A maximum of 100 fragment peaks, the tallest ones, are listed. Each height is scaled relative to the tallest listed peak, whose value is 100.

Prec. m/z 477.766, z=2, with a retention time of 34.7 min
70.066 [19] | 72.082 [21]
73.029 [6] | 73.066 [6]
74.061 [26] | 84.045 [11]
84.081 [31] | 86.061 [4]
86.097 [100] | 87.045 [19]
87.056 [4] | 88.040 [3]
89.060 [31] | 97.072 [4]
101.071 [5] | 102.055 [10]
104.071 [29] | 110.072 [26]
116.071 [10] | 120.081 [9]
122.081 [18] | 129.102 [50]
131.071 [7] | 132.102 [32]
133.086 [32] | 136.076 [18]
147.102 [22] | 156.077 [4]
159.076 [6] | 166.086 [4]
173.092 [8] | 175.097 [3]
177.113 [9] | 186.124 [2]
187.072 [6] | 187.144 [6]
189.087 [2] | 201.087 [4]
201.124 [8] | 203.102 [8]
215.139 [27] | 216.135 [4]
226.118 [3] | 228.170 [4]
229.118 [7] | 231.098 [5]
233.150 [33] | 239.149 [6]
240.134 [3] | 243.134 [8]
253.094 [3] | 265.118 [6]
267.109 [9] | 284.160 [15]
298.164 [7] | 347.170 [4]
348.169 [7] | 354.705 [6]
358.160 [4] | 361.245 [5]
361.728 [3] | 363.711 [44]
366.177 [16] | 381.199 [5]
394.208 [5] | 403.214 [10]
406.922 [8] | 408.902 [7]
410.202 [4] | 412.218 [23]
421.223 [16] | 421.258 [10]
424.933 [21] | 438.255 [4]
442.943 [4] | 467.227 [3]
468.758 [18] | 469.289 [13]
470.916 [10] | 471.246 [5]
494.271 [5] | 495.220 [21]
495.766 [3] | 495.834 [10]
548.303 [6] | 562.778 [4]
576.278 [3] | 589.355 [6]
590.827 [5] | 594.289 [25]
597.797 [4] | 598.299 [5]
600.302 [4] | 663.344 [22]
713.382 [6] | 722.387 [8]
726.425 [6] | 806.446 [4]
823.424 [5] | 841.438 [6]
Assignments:
  72.082 imm V
  74.061 imm T
  84.045 imm E-H2O
  84.081 imm K-NH3
  86.097 imm L/I
  88.040 imm D
  102.055 imm E
  110.072 imm H
  132.102 y1
  201.124 a2
  215.139 y2-H2O
  228.170 int(VK)
  229.118 b2
  233.150 y2
  253.094 int(DH)
  267.109 int(HE)
  348.169 b3-H2O
  354.705 y6-H2O++
  361.245 y3
  363.711 y6++
  366.177 b3
  403.214 b7-H2O++
  412.218 b7++
  421.223 y7++
  467.227 a4
  468.758 precursor-H2O++
  494.271 int(HEVK)
  495.220 b4
  576.278 b5-H2O
  589.355 y5
  594.289 b5
  722.387 b6
  823.424 b7
  841.438 y7
Hits:
1. LDHEVKTL, 99%
PTMs: none
Elemental formula: C42H71N11O14
Backbone bonds with an ion: 7 of 7
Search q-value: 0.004
From protein: Biogenesis of lysosome-related organelles complex 1 subunit 1 (BLOC1S1, P78537)
Precursor neutral mass: 953.517 Da

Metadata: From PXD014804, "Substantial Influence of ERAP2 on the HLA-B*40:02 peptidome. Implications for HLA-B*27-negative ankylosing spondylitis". In terms of species, the sample is from Homo sapiens. Experimental condition: strain: HMy2.C1R transfected with HLA-B*40:02; material: B lymphoblastoid cells; extract: HLA class I-bound peptides (W6/32 immunoaffinity, acid elution). Protease: none. MS instrument: Q Exactive | fragmentation: HCD.